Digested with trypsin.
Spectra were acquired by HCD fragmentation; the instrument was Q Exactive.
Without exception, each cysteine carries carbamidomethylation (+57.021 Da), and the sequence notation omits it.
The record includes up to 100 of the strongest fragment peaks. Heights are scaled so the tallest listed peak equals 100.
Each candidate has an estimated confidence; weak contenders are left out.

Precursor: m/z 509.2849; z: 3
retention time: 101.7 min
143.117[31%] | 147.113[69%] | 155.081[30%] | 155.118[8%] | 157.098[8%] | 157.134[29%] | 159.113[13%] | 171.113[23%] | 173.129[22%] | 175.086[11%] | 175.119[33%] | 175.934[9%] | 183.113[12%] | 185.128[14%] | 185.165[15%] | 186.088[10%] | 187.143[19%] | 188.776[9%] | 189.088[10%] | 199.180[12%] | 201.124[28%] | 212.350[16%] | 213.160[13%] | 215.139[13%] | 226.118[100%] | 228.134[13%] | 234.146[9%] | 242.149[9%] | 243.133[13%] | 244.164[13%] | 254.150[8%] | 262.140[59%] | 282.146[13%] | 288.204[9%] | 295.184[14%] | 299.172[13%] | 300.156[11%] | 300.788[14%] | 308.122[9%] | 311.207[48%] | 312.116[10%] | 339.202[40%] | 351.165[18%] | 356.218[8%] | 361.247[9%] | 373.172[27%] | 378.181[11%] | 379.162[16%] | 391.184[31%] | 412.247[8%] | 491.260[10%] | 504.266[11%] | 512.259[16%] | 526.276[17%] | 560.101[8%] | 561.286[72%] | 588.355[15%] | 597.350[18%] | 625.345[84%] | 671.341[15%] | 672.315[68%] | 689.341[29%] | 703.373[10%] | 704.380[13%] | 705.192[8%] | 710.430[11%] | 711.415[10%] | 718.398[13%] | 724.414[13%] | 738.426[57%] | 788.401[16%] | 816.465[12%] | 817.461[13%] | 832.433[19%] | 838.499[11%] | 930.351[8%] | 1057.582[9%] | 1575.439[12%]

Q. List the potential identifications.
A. {"LAFHGVLVQGLEDK": "99%"}

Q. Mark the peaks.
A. y1 = 147.113, a2 = 157.134, b2 = 185.128, y2 = 262.140, int. GLE-H2O = 282.146, int. QGL = 299.172, int. GLE = 300.156, y3-H2O = 373.172, y3 = 391.184, y4 = 504.266, b5 = 526.276, y5 = 561.286, a6 = 597.350, b6 = 625.345, y6-H2O = 671.341, y6-NH3 = 672.315, y6 = 689.341, a7 = 710.430, b7 = 738.426, y10 = 1057.582